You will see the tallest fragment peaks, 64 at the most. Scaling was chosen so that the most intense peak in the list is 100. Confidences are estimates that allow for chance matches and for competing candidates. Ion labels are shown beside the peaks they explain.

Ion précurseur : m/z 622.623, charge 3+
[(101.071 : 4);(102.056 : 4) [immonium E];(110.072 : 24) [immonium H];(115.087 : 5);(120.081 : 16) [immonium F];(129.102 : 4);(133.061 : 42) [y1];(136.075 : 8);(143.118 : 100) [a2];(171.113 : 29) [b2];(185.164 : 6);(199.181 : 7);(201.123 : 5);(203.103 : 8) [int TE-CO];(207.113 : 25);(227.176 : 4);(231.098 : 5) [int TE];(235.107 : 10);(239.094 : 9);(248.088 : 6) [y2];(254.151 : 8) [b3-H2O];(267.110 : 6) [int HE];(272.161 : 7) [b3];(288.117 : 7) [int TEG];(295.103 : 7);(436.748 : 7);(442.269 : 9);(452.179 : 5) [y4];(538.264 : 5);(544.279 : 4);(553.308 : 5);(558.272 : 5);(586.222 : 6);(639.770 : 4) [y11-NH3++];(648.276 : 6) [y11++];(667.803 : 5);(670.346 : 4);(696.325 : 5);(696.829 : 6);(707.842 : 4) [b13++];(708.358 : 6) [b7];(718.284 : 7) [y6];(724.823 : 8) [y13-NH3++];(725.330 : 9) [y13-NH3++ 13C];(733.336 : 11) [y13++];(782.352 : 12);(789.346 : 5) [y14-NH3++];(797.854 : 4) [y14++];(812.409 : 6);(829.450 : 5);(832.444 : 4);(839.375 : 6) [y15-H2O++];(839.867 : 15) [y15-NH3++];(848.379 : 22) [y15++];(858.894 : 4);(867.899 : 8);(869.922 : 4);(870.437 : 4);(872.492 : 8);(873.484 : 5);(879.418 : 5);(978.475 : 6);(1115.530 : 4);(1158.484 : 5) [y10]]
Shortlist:
  GLTEGLHGFHVHEFGDN, probability 99%
Modifications: none; Molecular formula: C83H116N24O26; Calculated mass: 1864.8493 Da; Intensity explained: 62%; Protein match: Superoxide dismutase [Cu-Zn] (SOD1, P00441); Residues: 38-54; Taxon: Homo sapiens; Precursor neutral mass: 1864.847 Da; Residues the ladder does not order: G1-L2, G5-L6, G8-V11, H12-E13, F14-G15

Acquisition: Biological source: Homo sapiens. Recorded for this sample: strain: Jurkat; extract: K-GG peptide immunoprecipitation; method: SILAC triple labelling (light/medium/heavy), basic reversed-phase fractionation; fraction: basic reversed-phase fraction 5. Frag. method: HCD.